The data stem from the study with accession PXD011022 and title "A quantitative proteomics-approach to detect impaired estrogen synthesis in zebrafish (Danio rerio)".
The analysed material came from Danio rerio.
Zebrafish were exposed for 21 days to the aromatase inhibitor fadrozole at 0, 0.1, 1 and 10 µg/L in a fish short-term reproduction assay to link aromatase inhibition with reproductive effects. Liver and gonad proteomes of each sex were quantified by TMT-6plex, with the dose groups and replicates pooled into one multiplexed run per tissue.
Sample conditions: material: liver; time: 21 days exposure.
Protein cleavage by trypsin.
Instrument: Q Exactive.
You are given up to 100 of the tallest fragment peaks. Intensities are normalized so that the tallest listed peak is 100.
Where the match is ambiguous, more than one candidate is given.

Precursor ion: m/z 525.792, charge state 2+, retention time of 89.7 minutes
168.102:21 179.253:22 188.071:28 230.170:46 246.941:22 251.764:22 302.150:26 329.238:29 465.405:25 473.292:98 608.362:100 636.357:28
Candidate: (+229.16)-VSGYIPW, 98%
Formula: C49[13C]4H76N9[15N]O12; Calculated mass: 1049.5749 Da; Explained intensity: 70%; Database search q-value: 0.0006; Source protein: pancreatic elastase II (ela2, F1Q5I4); Residues: 252-258; Protein's organism: Danio rerio; Order not shown by the fragments: S2-G3, P6-W7
Annotated peaks: [(230.170, "intact tag"), (302.150, "y2+"), (329.238, "b1+"), (473.292, "b3+"), (608.362, "a4+"), (636.357, "b4+")]